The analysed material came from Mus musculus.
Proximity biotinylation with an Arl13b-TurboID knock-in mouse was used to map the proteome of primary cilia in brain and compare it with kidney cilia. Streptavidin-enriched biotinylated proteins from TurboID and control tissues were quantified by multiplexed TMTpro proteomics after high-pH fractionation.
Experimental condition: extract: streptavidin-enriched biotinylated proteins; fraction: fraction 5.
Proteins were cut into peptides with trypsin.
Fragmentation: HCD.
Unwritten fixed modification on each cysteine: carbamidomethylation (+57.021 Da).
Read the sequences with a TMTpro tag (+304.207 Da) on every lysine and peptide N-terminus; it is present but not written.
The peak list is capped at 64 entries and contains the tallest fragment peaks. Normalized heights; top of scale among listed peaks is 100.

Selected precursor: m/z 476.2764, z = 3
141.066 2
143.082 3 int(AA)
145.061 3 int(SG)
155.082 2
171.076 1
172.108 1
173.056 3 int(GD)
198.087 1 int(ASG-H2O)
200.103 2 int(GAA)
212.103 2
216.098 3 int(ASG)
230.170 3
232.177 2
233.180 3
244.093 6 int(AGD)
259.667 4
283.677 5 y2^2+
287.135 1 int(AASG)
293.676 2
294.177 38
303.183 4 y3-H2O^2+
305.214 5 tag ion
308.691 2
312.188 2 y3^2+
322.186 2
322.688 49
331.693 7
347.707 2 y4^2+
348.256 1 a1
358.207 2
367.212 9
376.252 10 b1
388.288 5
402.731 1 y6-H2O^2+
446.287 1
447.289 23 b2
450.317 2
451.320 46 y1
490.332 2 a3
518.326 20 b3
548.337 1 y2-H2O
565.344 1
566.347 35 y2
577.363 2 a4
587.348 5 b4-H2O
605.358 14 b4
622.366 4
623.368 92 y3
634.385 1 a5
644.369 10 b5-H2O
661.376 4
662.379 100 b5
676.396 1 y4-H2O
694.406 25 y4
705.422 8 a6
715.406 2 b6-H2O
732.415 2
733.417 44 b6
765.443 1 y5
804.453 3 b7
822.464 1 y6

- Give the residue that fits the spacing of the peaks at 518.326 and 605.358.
  The observed gap, 87.032, agrees with the residue mass of serine (S), 87.032.

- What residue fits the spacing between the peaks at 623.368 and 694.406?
  The gap amounts to 71.038; the matching residue is alanine (A) at residue mass 71.037.

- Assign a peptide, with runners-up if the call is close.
  AAASGAAGDK
Conf.: 99%

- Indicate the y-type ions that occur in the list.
  y1, y2, y3, y4, y5 and y6.

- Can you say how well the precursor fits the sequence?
  Calculated m/z 476.2764 implies an error of +0.1 ppm.